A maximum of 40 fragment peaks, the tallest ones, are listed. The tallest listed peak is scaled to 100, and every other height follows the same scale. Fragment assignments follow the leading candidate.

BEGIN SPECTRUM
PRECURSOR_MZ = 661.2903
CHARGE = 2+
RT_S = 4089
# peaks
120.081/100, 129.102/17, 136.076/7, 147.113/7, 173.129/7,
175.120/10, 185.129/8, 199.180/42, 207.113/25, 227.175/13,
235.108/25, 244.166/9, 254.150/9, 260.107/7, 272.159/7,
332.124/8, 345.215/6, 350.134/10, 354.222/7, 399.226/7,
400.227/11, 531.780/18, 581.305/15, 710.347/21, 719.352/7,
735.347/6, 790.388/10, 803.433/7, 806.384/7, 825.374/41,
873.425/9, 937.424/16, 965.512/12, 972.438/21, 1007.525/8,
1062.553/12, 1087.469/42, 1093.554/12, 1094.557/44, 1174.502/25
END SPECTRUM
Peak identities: 120.081: imm. F | 136.076: imm. Y | 175.120: y(1) | 207.113: a(2) | 235.108: b(2) | 332.124: b(3)-18 | 350.134: b(3) | 581.305: y(5) | 710.347: y(6) | 825.374: y(7) | 972.438: y(8) | 1087.469: y(9) | 1174.502: y(10)
Sequences that fit: {"FSDFDESYGVR": "confident, 99%"}
Modified residues: none
Molecular formula: C59H80N14O21
Error: +2.9 ppm
Cleavages seen: 7 of 10
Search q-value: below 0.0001
Likely co-fragmented peptide: IASIMAGEGM(ox)LGR/2 at m/z 661.33, with 185.129: b(2) | 272.159: b(3) | 735.347: y(7) | 806.384: y(8) | 937.424: y(9)

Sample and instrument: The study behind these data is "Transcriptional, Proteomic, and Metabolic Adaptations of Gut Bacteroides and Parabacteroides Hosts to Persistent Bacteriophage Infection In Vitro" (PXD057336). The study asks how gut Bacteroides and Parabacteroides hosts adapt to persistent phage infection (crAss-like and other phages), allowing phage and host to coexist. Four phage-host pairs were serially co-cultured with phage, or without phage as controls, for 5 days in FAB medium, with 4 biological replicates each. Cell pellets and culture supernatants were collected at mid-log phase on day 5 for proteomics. Cleavage enzyme: trypsin. Spectra were acquired by HCD fragmentation; the instrument was Orbitrap Exploris 480.